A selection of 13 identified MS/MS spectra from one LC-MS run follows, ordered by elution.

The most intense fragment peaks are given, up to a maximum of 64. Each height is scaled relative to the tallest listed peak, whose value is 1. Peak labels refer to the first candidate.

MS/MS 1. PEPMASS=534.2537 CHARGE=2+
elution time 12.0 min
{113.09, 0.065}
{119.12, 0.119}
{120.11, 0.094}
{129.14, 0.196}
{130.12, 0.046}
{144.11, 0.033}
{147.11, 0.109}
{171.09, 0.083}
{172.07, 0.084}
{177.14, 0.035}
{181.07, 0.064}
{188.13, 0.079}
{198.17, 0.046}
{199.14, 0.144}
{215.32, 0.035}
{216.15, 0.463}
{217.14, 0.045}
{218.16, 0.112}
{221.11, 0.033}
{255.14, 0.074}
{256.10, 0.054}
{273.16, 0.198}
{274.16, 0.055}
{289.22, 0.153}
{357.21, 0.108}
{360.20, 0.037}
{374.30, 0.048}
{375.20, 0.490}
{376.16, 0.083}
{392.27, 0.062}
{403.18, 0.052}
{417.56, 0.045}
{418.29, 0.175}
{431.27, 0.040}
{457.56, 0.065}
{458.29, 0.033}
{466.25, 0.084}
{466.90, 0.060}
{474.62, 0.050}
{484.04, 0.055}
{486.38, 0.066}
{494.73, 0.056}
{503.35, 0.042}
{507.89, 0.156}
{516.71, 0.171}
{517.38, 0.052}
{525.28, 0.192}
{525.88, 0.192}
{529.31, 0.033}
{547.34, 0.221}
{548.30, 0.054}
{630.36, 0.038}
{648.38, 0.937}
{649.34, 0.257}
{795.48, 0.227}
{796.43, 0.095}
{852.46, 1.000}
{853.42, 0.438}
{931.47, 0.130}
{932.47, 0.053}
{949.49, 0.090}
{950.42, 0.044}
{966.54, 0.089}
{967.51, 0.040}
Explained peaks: 120.11 immonium F | 129.14 y1-H2O | 147.11 y1 | 188.13 a2 | 198.17 b2-H2O | 199.14 b2-NH3 | 216.15 b2 | 218.16 y2 | 255.14 b3-H2O | 273.16 b3 | 289.22 y3 | 392.27 a4 | 403.18 b4-NH3 | 418.29 y4 | 503.35 b5-H2O | 525.28 precursor-H2O++ | 529.31 y5-H2O | 547.34 y5 | 548.30 y5 M+1 | 630.36 y6-H2O | 648.38 y6 | 649.34 y6 M+1 | 795.48 y7 | 796.43 y7 M+1 | 852.46 y8 | 853.42 y8 M+1 | 949.49 y9-NH3 | 950.42 y9-NH3 M+1 | 966.54 y9 | 967.51 y9 M+1
Assignment: TNGFTEEAAK
Certainty: 0.99
Monoisotopic mass: 1066.4931 Da; Mass error: -0.2 ppm; Precursor neutral mass: 1066.493 Da; Residues the ladder does not order: none

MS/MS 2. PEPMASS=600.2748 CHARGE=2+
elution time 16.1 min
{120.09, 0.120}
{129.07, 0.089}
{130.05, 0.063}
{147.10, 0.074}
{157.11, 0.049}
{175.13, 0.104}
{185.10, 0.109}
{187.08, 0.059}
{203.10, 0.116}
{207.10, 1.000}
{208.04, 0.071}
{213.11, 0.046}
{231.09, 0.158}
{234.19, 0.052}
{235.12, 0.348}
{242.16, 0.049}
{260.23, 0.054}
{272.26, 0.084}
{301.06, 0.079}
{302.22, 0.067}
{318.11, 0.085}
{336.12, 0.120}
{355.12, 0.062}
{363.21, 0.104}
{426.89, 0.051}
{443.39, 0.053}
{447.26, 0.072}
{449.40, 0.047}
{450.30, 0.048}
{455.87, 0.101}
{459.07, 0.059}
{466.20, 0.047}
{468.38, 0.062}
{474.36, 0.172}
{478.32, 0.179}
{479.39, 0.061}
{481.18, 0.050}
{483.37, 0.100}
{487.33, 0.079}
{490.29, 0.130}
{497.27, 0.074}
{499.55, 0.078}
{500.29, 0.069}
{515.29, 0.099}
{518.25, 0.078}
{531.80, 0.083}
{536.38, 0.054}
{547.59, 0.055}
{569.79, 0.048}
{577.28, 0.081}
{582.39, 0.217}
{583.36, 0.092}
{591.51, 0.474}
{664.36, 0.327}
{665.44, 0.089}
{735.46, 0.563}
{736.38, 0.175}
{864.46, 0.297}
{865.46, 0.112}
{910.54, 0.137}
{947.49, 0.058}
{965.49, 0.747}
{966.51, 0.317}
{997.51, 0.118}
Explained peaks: 120.09 immonium F | 129.07 y1-H2O | 147.10 y1 | 207.10 a2 | 235.12 b2 | 318.11 b3-H2O | 336.12 b3 | 363.21 y3 | 447.26 b4-H2O | 474.36 y9-H2O++ | 478.32 y4 | 479.39 y4 M+1 | 483.37 y9++ | 518.25 b5-H2O | 536.38 b5 | 577.28 y5 | 591.51 precursor-H2O++ | 664.36 y6 | 665.44 y6 M+1 | 735.46 y7 | 736.38 y7 M+1 | 864.46 y8 | 865.46 y8 M+1 | 947.49 y9-H2O | 965.49 y9 | 966.51 y9 M+1
Assignment: SFTEASVDSEK
Certainty: 0.99
Monoisotopic mass: 1198.5354 Da; Mass error: -0.3 ppm; Precursor neutral mass: 1198.535 Da; Residues the ladder does not order: S1-F2, S9-E10

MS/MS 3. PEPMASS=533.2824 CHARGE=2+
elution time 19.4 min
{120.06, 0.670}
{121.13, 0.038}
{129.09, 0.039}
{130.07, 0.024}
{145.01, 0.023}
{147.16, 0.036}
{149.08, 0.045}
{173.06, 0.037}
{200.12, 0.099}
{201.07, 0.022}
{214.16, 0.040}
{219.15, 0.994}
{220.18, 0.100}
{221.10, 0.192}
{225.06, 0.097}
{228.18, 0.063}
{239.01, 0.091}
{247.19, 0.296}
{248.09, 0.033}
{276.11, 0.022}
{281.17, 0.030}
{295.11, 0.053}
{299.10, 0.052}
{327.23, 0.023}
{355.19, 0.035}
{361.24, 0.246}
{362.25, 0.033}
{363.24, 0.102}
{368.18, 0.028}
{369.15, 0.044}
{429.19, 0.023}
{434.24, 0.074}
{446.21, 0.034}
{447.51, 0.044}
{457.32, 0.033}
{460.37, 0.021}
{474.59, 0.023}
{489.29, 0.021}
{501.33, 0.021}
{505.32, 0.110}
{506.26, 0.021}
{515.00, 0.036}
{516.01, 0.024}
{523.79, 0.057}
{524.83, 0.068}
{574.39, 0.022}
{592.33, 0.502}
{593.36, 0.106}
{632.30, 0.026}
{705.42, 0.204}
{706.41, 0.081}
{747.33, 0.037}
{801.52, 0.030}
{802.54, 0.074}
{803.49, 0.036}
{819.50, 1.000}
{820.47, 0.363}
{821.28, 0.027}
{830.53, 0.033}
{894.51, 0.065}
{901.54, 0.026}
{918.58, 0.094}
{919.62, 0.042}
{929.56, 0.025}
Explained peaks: 147.16 y1 | 219.15 a2 | 247.19 b2 | 276.11 y2 | 361.24 b3 | 362.25 b3 M+1 | 363.24 y3 | 434.24 y4 | 457.32 b4-NH3 | 505.32 y5 | 506.26 y5 M+1 | 574.39 y6-H2O | 592.33 y6 | 593.36 y6 M+1 | 632.30 b6 | 705.42 y7 | 706.41 y7 M+1 | 801.52 y8-H2O | 802.54 y8-NH3 | 803.49 y8-NH3 M+1 | 819.50 y8 | 820.47 y8 M+1 | 918.58 y9
Assignment: FVNISAASEK
Certainty: 0.99
Monoisotopic mass: 1064.5502 Da; Mass error: +0.0 ppm; Precursor neutral mass: 1064.550 Da; Residues the ladder does not order: none

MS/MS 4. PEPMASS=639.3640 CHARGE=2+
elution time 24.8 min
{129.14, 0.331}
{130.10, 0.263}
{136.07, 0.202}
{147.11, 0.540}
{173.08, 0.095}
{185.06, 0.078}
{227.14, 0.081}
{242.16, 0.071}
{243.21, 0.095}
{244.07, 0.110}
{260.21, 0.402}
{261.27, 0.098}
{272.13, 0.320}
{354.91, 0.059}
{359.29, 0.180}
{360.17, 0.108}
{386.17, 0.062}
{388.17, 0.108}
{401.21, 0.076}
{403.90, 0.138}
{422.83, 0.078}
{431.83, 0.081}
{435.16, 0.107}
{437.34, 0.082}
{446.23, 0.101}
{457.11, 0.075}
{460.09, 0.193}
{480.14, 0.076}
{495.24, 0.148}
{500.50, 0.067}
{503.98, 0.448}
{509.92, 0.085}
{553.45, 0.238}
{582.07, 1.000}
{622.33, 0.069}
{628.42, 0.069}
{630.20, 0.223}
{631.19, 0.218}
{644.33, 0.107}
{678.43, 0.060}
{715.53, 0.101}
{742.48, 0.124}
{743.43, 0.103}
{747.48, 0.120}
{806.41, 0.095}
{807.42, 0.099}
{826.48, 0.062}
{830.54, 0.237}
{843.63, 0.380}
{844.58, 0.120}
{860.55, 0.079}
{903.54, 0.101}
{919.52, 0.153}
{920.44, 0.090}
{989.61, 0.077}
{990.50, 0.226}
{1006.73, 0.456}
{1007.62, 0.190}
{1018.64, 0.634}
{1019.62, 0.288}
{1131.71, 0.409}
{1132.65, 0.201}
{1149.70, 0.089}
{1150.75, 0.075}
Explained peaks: 129.14 y1-H2O | 136.07 immonium Y | 147.11 y1 | 173.08 b2 | 242.16 y2-H2O | 243.21 y2-NH3 | 244.07 a3 | 260.21 y2 | 272.13 b3 | 359.29 y3 | 403.90 b7++ | 435.16 b4 | 503.98 y8++ | 509.92 b9++ | 553.45 y9++ | 582.07 y10++ | 622.33 a6 | 628.42 y5 | 742.48 y6 | 806.41 b7 | 826.48 y7-NH3 | 843.63 y7 | 844.58 y7 M+1 | 919.52 b8 | 920.44 b8 M+1 | 989.61 y8-NH3 | 1006.73 y8 | 1007.62 y8 M+1 | 1018.64 b9 | 1019.62 b9 M+1 | 1131.71 b10 | 1132.65 b10 M+1
Assignment: DGVYTNRIVLK
Certainty: 0.99
Monoisotopic mass: 1276.7139 Da; Mass error: -0.4 ppm; Precursor neutral mass: 1276.713 Da; Residues the ladder does not order: none

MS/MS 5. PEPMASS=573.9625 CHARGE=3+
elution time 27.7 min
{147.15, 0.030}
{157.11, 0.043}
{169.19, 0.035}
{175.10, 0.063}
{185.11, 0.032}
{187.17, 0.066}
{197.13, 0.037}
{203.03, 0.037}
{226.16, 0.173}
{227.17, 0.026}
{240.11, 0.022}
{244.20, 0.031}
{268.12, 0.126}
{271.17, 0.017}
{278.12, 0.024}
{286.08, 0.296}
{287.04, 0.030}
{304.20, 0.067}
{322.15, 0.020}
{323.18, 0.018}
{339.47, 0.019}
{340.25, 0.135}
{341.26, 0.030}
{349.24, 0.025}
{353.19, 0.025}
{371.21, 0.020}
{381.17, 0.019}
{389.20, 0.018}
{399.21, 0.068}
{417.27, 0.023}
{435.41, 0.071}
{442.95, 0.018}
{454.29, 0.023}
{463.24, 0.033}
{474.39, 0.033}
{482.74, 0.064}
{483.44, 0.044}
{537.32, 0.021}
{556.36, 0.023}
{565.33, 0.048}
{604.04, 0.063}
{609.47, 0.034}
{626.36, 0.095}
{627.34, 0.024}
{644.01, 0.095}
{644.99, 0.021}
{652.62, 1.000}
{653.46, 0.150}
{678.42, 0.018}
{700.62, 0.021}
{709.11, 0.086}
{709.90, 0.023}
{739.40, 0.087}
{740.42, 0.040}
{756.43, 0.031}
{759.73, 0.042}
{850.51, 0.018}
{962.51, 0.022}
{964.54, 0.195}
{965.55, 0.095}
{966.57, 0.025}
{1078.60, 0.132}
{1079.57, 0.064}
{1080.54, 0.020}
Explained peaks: 147.15 y1 | 185.11 b2-H2O | 203.03 b2 | 278.12 y2 | 286.08 b3-H2O | 304.20 b3 | 349.24 y3 | 399.21 b4-H2O | 417.27 b4 | 463.24 y4 | 604.04 y10++ | 626.36 y5 | 627.34 y5 M+1 | 644.01 y11-NH3++ | 652.62 y11++ | 709.11 y12++ | 739.40 y6 | 740.42 y6 M+1 | 756.43 b7 | 964.54 y8 | 965.55 y8 M+1 | 1078.60 y9 | 1079.57 y9 M+1
Assignment: DSTIPKNPQLYNAMK
Certainty: 0.99
Monoisotopic mass: 1718.8662 Da; Mass error: -0.3 ppm; Precursor neutral mass: 1718.866 Da; Residues the ladder does not order: D1-S2, P8-Q9

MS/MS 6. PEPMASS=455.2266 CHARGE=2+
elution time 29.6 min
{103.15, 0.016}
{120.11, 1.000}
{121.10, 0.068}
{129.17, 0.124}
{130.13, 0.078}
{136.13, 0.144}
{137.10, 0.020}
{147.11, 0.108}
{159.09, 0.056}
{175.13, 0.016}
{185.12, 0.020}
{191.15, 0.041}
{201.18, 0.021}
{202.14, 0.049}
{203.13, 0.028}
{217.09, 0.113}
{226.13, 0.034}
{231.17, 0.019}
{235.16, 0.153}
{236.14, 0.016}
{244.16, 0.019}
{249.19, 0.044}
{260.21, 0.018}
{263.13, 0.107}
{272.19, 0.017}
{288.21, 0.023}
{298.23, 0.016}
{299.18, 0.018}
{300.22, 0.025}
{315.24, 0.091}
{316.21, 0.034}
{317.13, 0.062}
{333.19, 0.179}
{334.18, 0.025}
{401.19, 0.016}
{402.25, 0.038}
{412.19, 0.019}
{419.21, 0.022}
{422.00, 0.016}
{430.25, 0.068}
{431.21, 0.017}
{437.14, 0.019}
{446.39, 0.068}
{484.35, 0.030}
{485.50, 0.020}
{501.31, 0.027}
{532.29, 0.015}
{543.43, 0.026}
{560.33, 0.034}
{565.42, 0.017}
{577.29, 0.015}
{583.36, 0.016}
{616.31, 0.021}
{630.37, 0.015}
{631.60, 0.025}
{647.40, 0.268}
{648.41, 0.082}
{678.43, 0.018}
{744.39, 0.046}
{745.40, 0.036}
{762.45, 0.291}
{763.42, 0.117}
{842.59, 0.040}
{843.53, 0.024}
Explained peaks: 129.17 y1-H2O | 147.11 y1 | 159.09 immonium W | 235.16 a2 | 263.13 b2 | 315.24 y2-H2O | 333.19 y2 | 543.43 y4-NH3 | 647.40 y5 | 648.41 y5 M+1 | 744.39 y6-H2O | 762.45 y6 | 763.42 b6
Assignment: FDSNLWK
Certainty: 0.99
Monoisotopic mass: 908.4392 Da; Mass error: -0.6 ppm; Precursor neutral mass: 908.439 Da; Residues the ladder does not order: S3-L5

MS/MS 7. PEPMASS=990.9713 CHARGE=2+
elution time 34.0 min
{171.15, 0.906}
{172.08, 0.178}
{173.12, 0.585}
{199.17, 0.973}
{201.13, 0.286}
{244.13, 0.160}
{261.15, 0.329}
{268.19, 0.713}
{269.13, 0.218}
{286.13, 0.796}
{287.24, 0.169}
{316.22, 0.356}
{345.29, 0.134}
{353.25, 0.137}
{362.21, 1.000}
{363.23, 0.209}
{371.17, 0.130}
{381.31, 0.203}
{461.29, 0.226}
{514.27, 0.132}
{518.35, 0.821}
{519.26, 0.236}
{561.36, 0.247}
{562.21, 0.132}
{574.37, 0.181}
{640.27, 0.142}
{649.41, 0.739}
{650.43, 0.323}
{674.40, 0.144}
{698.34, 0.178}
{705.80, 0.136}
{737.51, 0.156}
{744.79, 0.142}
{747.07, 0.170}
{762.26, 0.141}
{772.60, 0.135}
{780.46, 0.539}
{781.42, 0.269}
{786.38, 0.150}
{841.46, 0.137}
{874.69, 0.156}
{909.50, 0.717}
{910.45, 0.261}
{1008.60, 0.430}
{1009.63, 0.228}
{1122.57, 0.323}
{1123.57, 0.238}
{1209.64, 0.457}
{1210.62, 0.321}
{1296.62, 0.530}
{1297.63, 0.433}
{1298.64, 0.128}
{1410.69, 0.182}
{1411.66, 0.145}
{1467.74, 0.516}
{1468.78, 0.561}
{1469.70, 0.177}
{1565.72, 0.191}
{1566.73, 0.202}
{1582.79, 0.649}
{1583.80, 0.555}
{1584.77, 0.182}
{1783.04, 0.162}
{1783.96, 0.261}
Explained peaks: 171.15 a2 | 199.17 b2 | 244.13 y2-NH3 | 261.15 y2 | 268.19 b3-H2O | 286.13 b3 | 345.29 y3-NH3 | 362.21 y3 | 363.23 y3 M+1 | 381.31 b4-H2O | 461.29 y4 | 514.27 b5 | 518.35 y5 | 519.26 y5 M+1 | 649.41 y6 | 650.43 y6 M+1 | 705.80 y13++ | 772.60 b8 | 780.46 y7 | 781.42 y7 M+1 | 841.46 b9-H2O | 909.50 y8 | 910.45 y8 M+1 | 1008.60 y9 | 1009.63 y9 M+1 | 1122.57 y10 | 1123.57 y10 M+1 | 1209.64 y11 | 1210.62 y11 M+1 | 1296.62 y12 | 1297.63 y12 M+1 | 1410.69 y13 | 1411.66 y13 M+1 | 1467.74 y14 | 1468.78 y14 M+1 | 1565.72 y15-NH3 | 1566.73 y15-NH3 M+1 | 1582.79 y15 | 1583.80 y15 M+1 | 1783.04 y17
Assignment: VVSIDGNSSNVEMMGVTNK
Certainty: 0.99
Monoisotopic mass: 1979.9292 Da; Mass error: -0.6 ppm; Precursor neutral mass: 1979.928 Da; Residues the ladder does not order: N18-K19

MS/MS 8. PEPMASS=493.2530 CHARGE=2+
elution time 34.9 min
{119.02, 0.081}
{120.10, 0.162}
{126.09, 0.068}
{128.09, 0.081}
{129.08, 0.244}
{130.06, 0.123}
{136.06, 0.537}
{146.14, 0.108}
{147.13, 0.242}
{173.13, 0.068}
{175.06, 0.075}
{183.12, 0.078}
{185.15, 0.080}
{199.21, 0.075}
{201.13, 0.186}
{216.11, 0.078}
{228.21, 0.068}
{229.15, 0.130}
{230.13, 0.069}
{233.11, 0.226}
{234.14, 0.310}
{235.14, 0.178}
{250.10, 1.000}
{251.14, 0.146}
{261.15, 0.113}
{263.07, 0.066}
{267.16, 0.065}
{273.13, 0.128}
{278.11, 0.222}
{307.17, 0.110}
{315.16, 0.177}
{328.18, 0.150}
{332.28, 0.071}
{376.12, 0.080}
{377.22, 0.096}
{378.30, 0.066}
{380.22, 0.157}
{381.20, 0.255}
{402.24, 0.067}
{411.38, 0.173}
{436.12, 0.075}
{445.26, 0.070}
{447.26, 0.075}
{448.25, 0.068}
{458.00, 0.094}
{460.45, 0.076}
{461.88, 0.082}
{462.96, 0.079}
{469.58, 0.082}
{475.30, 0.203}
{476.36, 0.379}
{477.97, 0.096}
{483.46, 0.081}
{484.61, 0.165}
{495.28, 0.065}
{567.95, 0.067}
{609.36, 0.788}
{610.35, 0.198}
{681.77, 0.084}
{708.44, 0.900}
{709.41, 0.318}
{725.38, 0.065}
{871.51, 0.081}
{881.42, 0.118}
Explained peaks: 120.10 immonium F | 129.08 y1-H2O | 136.06 immonium Y | 147.13 y1 | 216.11 y2-H2O | 234.14 y2 | 250.10 a2 | 261.15 b2-NH3 | 278.11 b2 | 377.22 b3 | 381.20 y3 | 609.36 y5 | 610.35 y5 M+1 | 708.44 y6 | 709.41 y6 M+1 | 871.51 y7
Assignment: NYVDLFSK
Certainty: 0.99
Monoisotopic mass: 984.4916 Da; Mass error: -0.2 ppm; Precursor neutral mass: 984.491 Da; Residues the ladder does not order: D4-L5

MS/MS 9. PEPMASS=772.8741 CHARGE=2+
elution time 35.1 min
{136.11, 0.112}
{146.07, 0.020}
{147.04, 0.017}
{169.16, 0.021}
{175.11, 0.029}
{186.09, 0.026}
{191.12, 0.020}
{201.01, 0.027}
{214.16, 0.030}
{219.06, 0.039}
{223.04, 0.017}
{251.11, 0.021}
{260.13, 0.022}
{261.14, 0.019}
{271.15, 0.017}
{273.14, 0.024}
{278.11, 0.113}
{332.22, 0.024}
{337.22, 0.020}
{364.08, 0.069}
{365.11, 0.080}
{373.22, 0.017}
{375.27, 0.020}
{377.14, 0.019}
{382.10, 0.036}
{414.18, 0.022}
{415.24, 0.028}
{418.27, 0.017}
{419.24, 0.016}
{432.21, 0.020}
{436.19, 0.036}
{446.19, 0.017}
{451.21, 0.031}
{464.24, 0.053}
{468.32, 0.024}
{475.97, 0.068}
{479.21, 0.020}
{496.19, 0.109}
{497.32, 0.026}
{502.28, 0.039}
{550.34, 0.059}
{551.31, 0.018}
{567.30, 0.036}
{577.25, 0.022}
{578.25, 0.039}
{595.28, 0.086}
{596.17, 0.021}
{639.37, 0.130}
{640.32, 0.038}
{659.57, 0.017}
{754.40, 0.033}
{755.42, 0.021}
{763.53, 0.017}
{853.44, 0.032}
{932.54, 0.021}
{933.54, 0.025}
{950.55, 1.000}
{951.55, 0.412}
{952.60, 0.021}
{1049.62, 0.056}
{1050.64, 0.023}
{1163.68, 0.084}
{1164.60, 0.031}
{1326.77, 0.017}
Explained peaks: 136.11 immonium Y | 175.11 y1 | 191.12 a2 | 201.01 b2-H2O | 219.06 b2 | 364.08 b3-H2O | 365.11 b3-NH3 | 375.27 y3 | 382.10 b3 | 468.32 a4 | 475.97 y8++ | 479.21 b4-NH3 | 496.19 b4 | 497.32 b4 M+1 | 567.30 a5 | 577.25 b5-H2O | 578.25 b5-NH3 | 595.28 b5 | 596.17 b5 M+1 | 639.37 y5 | 640.32 y5 M+1 | 754.40 y6 | 853.44 y7 | 932.54 y8-H2O | 933.54 y8-NH3 | 950.55 y8 | 951.55 y8 M+1 | 1049.62 y9 | 1050.64 y9 M+1 | 1163.68 y10 | 1164.60 y10 M+1
Assignment: MSYNVPVDYTTVR
Certainty: 0.99
Monoisotopic mass: 1543.7341 Da; Mass error: -0.3 ppm; Precursor neutral mass: 1543.734 Da; Residues the ladder does not order: M1-S2, Y9-T10, T11-V12

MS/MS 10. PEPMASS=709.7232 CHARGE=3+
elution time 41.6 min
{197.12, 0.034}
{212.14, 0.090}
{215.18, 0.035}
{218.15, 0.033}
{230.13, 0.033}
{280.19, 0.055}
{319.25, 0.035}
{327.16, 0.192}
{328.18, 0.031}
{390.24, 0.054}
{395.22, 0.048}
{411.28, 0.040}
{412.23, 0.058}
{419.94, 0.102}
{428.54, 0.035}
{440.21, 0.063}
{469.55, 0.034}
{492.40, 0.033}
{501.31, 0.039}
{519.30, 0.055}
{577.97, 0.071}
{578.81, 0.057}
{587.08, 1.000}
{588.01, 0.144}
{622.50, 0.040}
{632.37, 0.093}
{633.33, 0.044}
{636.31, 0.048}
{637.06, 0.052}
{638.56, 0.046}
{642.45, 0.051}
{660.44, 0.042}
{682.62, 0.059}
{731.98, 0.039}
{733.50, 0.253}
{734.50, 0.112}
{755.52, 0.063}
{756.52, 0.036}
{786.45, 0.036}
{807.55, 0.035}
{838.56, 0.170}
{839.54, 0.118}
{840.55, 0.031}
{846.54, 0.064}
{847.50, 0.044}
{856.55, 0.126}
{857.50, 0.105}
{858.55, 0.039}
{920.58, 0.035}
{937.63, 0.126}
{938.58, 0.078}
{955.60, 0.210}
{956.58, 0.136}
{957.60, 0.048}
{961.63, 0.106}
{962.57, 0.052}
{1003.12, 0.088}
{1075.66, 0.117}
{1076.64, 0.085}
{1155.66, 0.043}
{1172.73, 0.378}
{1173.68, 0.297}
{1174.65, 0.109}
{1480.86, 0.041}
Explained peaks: 218.15 y2 | 319.25 y3 | 390.24 y4 | 419.94 b8-H2O++ | 501.31 y5-H2O | 519.30 y5 | 577.97 y11-H2O++ | 587.08 y11++ | 632.37 y6 or b12-H2O++ | 642.45 b6 | 733.50 y7 | 734.50 y7 M+1 | 755.52 b7 | 756.52 b7 M+1 | 838.56 b8-H2O | 846.54 y8 | 847.50 y8 M+1 | 856.55 b8 | 937.63 b9-H2O | 955.60 b9 or b18++ | 961.63 y9 | 962.57 y9 M+1 | 1075.66 y10 | 1076.64 y10 M+1 | 1155.66 y11-NH3 | 1172.73 y11 | 1173.68 y11 M+1
Assignment: DTTKPVLTVPNDITLEATAK
Certainty: 0.99
Monoisotopic mass: 2126.1471 Da; Mass error: +0.3 ppm; Precursor neutral mass: 2126.148 Da; Residues the ladder does not order: D1-V6, T14-L15, A19-K20

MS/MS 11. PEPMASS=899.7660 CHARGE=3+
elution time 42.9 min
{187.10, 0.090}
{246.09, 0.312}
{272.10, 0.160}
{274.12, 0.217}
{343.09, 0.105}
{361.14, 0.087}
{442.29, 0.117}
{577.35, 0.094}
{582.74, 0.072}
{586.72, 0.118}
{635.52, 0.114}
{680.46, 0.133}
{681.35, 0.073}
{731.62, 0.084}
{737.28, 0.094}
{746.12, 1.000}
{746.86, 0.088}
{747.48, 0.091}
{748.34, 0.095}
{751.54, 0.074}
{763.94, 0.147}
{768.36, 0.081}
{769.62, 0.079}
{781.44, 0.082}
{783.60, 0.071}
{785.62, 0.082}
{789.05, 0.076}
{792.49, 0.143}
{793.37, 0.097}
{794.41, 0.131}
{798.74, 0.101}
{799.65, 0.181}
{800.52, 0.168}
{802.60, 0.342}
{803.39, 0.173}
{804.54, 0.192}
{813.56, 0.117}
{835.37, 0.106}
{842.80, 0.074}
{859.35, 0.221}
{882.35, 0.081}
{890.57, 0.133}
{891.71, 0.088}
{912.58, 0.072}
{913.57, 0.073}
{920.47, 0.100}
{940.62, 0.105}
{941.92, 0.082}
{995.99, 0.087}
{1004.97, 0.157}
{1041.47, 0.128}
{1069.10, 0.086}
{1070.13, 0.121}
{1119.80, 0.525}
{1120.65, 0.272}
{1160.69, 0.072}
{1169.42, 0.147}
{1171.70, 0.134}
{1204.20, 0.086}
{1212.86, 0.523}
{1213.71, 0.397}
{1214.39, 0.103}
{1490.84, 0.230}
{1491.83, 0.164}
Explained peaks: 246.09 a2 | 274.12 b2 | 361.14 b3 | 442.29 b4-H2O | 582.74 y10++ | 746.12 y13++ | 746.86 y19+++ | 768.36 b13++ | 792.49 y7 | 802.60 y14++ | 859.35 y15++ | 920.47 y8 | 940.62 y16++ | 1004.97 y17++ | 1069.10 y18++ | 1119.80 y19++ | 1169.42 y20++ | 1212.86 y21++ | 1490.84 y13 | 1491.83 y13 M+1
Assignment: SWSVTEQYLIPTEKDQPNTSMSR
Certainty: 0.99
Monoisotopic mass: 2696.2752 Da; Mass error: +0.4 ppm; Precursor neutral mass: 2696.276 Da; Residues the ladder does not order: S1-W2, P11-E13, K14-D15, P17-R23

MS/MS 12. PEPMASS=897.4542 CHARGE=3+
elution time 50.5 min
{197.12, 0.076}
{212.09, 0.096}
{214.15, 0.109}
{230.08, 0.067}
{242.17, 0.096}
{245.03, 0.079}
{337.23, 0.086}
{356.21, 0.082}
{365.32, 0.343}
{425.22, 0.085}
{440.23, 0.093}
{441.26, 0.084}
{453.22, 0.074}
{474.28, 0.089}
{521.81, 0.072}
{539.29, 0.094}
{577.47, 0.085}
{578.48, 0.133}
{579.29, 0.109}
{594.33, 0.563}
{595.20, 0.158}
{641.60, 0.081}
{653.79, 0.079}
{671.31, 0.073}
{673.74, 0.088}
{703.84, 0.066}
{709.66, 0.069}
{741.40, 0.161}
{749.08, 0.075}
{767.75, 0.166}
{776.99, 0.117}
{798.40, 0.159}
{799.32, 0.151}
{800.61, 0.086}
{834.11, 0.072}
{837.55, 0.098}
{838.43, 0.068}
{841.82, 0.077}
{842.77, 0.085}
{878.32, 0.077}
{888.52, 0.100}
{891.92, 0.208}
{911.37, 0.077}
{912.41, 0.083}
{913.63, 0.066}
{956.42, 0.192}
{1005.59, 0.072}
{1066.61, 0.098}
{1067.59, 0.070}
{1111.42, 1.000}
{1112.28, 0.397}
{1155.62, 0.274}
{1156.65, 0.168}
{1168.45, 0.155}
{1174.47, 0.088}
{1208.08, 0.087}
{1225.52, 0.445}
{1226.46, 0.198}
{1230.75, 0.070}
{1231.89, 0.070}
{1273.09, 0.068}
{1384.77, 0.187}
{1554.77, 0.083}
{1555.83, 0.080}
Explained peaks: 214.15 a3 | 242.17 b3 | 356.21 b4 | 453.22 b5-NH3 | 539.29 a6 | 578.48 y9++ | 653.79 b13++ | 798.40 y6 | 841.82 y14++ | 911.37 y7 | 956.42 y16++ | 1005.59 y17++ | 1111.42 y19++ | 1155.62 y9 | 1156.65 y9 M+1 | 1168.45 y20++ | 1225.52 y21++ | 1273.09 b23++ | 1384.77 y11 | 1554.77 y13 | 1555.83 y13 M+1
Assignment: AAVNNPNVEVKGINDPFIDLEYMK
Certainty: 0.99
Monoisotopic mass: 2689.3422 Da; Mass error: -0.5 ppm; Precursor neutral mass: 2689.341 Da; Residues the ladder does not order: A1-V3, P6-N7, E9-V10, G12-I13, N14-D15, P16-F17, D19-M23

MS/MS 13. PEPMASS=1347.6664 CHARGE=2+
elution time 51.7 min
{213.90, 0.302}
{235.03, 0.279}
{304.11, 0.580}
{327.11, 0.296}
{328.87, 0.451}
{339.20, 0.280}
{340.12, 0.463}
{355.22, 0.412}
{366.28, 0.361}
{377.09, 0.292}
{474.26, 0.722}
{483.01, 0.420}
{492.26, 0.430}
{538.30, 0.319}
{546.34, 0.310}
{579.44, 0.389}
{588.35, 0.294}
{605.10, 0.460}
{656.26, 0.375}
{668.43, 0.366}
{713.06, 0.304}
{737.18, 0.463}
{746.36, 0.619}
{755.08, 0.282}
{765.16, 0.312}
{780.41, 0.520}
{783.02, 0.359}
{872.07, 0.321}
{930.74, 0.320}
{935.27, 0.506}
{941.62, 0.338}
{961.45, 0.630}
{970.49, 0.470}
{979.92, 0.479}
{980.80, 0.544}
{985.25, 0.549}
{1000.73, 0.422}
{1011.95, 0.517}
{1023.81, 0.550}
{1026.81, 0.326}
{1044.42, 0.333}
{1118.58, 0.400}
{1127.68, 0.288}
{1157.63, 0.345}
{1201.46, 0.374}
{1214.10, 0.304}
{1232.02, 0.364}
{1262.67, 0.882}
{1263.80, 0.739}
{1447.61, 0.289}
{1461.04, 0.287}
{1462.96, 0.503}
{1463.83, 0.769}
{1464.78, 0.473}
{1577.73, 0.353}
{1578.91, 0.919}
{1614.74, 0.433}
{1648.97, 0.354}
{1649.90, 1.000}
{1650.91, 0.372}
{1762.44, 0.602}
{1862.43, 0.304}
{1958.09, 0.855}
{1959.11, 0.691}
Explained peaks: 235.03 b2 | 304.11 y2 | 377.09 a4 | 474.26 b5-H2O | 492.26 b5 | 546.34 y4 | 737.18 b7 | 746.36 y6 | 979.92 y18++ | 1262.67 y11 | 1263.80 y11 M+1 | 1462.96 y13 | 1577.73 y14 | 1648.97 y15 | 1958.09 y18 | 1959.11 y18 M+1
Assignment: YAGISMNPVLADSISTNTIAELEER
Certainty: 0.90
Monoisotopic mass: 2693.3218 Da; Mass error: -1.3 ppm; Precursor neutral mass: 2693.318 Da; Residues the ladder does not order: Y1-A2, G3-S5, M6-N7, P8-L10, S13-I14, S15-I19, A20-E21, L22-E23, E24-R25

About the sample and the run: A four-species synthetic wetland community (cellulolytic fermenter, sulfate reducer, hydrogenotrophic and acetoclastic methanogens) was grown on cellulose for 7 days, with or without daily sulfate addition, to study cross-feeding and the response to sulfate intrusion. Enzyme used for proteolysis: trypsin. The spectra come from LTQ Orbitrap Elite, and fragmentation was by HCD. Fragment masses are of low resolution, good to about 0.5 m/z.